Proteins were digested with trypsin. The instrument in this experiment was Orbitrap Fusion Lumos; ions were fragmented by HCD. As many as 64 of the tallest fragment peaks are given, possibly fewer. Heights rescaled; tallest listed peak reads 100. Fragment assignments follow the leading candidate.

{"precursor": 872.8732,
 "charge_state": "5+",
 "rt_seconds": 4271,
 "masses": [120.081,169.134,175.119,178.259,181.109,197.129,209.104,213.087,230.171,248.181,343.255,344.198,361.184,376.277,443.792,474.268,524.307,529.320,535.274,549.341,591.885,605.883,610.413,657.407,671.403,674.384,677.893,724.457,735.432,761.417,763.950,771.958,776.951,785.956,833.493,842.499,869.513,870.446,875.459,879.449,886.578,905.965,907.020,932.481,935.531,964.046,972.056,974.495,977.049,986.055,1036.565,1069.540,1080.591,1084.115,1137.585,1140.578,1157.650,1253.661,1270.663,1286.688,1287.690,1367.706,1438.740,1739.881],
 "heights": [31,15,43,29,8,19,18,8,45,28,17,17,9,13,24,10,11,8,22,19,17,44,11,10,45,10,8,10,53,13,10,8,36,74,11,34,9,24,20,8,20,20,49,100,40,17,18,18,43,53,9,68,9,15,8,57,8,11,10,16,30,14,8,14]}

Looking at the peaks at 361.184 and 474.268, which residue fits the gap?
The two peaks differ by 113.084; this matches leucine or isoleucine (L/I), residue mass 113.084.

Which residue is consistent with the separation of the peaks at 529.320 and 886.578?
The interval measures 357.258 and matches lysine (K) with a TMT 6/10/11-plex tag, residue mass 357.258.

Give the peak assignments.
[(120.081, "Imm-F"), (169.134, "int PV-CO"), (175.119, "y1"), (181.109, "int HA-CO"), (197.129, "int PV"), (209.104, "int HA"), (230.171, "tag ion"), (344.198, "int PVF"), (361.184, "y3"), (443.792, "b4++"), (474.268, "y4"), (529.320, "b3"), (535.274, "y10++"), (549.341, "b6++"), (605.883, "b7++"), (671.403, "b8++"), (674.384, "y6"), (735.432, "b9++"), (761.417, "y7"), (776.951, "b10-H2O++"), (785.956, "b10++"), (833.493, "b11-H2O++"), (842.499, "b11++"), (870.446, "y17++"), (875.459, "y8"), (886.578, "b4"), (905.965, "y18++"), (907.020, "b12++"), (932.481, "y9"), (935.531, "b13++"), (974.495, "y19++"), (977.049, "b14-H2O++"), (986.055, "b14++"), (1036.565, "b25+++"), (1069.540, "y10"), (1084.115, "b16++"), (1140.578, "y11"), (1157.650, "b17++"), (1253.661, "y12"), (1367.706, "y13"), (1438.740, "y14"), (1739.881, "y17")]

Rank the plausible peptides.
(+229.16)-DAIK(+229.16)PNLMQTLEGTPVFVHAGPFANIAHGNSSIIADR
Confidence: 99%
Not ruled out: none

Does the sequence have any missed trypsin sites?
No missed sites.

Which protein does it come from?
C-1-tetrahydrofolate synthase, cytoplasmic (H671_5g14786, A0A061HZ51), residues 629 to 665 (other genes whose proteins hold it: 2).

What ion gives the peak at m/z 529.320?
It is b3 at m/z 529.320: the first 3 residues (DAI), charge 1+.